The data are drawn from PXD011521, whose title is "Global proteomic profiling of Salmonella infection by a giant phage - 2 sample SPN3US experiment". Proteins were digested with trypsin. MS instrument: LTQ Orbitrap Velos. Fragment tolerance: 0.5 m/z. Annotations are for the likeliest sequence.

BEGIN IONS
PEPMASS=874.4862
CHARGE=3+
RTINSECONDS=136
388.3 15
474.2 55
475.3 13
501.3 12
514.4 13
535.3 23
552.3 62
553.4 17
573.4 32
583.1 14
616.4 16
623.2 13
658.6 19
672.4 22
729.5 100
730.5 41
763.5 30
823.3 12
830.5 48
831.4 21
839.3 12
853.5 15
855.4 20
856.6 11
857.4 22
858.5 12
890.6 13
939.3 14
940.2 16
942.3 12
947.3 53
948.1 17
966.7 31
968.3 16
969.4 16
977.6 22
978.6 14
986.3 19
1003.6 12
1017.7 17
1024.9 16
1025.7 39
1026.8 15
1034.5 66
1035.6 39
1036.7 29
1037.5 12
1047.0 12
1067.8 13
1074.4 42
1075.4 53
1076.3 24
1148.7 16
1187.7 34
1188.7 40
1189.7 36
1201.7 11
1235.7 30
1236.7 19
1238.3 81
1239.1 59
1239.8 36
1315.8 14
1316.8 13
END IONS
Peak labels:
m/z 474.2: y4+
m/z 475.3: y4+ iso1
m/z 535.3: b6-NH3+
m/z 552.3: b6+
m/z 553.4: b6+ iso1
m/z 573.4: y5+
m/z 623.2: b13++
m/z 658.6: b14++
m/z 672.4: y6+
m/z 729.5: y7+
m/z 730.5: y7+ iso1
m/z 830.5: y8+
m/z 831.4: y8+ iso1
m/z 890.6: b9+
m/z 947.3: b19++
m/z 966.7: b20-H2O++
m/z 977.6: y9+
m/z 978.6: y9+ iso1
m/z 1003.6: b10+
m/z 1187.7: b12+
m/z 1188.7: b24++
m/z 1238.3: b25++
m/z 1315.8: b14+
m/z 1316.8: b14+ iso1
Hits:
1. LGANPVPLQLAIGAEEAFTGVVDLVK, probability 0.90
Modified residues: none
Molecular formula: C120H197N29O36
Monoisotopic mass: 2620.4476 Da
Intensity explained: 47%
Measured neutral mass: 2620.437 Da
Residues whose order the peaks leave open: L1-V6, P7-Q9, A11-I12, E15-A17, D23-L24